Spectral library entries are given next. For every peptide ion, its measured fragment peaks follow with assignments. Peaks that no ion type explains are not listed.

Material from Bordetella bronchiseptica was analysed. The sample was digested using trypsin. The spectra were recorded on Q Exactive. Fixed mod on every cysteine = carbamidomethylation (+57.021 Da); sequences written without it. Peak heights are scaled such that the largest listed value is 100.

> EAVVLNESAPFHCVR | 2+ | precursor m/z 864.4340
BEGIN PEAKS
'102.06': 10 a1
'110.07': 100 immonium H
'120.08': 14 immonium F
'158.09': 11 y1-NH3
'173.09': 14 a2
'175.12': 44 y1
'201.09': 35 b2
'300.15': 28 b3
'755.37': 14 y13-H2O 2+
'815.39': 20 y6
'886.44': 14 y7
'973.45': 16 y8
'1102.51': 9 y9
'1216.57': 25 y10
'1329.63': 18 y11
END PEAKS
P(correct): 99%